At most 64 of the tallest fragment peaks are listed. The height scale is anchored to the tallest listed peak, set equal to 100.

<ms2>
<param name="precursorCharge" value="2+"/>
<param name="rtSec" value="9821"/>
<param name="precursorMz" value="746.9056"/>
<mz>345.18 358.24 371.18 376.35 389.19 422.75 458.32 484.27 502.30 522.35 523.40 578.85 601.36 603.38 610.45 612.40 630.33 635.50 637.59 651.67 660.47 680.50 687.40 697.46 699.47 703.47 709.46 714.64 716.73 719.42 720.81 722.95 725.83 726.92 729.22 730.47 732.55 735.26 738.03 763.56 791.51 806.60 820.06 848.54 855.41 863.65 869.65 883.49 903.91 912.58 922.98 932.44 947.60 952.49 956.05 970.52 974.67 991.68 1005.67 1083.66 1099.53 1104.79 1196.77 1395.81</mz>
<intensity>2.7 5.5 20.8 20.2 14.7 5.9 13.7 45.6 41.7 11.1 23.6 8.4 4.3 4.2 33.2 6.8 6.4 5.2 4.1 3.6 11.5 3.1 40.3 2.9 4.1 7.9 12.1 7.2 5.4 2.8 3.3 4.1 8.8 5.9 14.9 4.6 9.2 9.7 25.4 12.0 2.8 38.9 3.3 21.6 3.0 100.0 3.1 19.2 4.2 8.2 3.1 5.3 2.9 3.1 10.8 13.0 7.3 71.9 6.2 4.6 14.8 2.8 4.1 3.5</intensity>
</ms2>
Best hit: (ac)-MNTLQGPVSFK(tmt)
Confidence: 99%
Modified residues: acetylation on the N-terminus and a TMT 6/10/11-plex tag on K11; Formula: C64[13C]4H110N15[15N]O19S; Theoretical neutral mass: 1491.7958 Da; Precursor mass error: +0.5 ppm; Matched intensity: 70%; Bonds covered: 10 of 10; Order not shown by the fragments: none
Ions assigned: y1-H2O (358.24), b3-H2O (371.18), y1 (376.35), b3 (389.19), b4-H2O (484.27), b4 (502.30), y2 (523.40), y9++ (603.38), y3 (610.45), b5-H2O (612.40), b5 (630.33), y10++ (660.47), b6 (687.40), y4 (709.46), precursor-H2O++ (738.03), y5 (806.60), y6 (863.65), b8 (883.49), b9-H2O (952.49), b9 (970.52), y7-NH3 (974.67), y7 (991.68), b10-H2O (1099.53), y8 (1104.79)

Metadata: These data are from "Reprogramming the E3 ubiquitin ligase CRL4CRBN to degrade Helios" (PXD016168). The sample derives from Homo sapiens. Proteins were cut into peptides with trypsin. Spectra were recorded on Orbitrap Fusion Lumos using CID fragmentation. Fragment tolerance: 0.5 m/z.